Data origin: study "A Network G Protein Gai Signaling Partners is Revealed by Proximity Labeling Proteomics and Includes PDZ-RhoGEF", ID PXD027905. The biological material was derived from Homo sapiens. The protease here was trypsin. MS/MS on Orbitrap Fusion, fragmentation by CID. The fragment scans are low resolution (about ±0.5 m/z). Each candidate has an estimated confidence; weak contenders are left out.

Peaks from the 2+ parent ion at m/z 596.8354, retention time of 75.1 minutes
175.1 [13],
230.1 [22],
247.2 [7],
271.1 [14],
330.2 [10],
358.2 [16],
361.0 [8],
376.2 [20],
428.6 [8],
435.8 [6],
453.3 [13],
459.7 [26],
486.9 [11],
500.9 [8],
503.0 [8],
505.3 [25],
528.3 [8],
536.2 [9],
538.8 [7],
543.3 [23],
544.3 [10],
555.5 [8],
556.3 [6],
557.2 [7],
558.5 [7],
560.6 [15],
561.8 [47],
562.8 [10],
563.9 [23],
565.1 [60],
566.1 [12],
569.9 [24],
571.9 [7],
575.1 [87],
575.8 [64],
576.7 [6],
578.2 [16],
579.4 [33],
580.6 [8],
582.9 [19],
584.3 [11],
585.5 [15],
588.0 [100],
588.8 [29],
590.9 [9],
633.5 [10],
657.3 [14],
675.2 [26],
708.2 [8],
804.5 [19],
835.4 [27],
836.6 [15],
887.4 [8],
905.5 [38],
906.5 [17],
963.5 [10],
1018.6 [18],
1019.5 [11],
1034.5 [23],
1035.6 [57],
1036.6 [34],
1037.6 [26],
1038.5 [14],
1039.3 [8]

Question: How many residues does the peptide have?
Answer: The peptide is 8 residues long.

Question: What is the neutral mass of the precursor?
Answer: (m/z − 1.00728) × 2 = 1191.656 Da.

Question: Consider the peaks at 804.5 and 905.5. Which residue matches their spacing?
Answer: Peak-to-peak difference 101.0; matches threonine (T), residue mass 101.0.

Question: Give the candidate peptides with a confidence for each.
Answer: {"(+229.16)-QGQNFTLR": "98%"}

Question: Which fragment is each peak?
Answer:
* 175.1 = y1
* 536.2 = y4
* 835.4 = y7
* 358.2 = b1
* 543.3 = b3
* 657.3 = b4
* 804.5 = b5
* 905.5 = b6
* 1018.6 = b7
* 887.4 = b6-H2O
* 330.2 = a1
* 588.0 = precursor-H2O²⁺
* 544.3 = b3+i
* 836.6 = y7+i
* 906.5 = b6+i
* 1019.5 = b7+i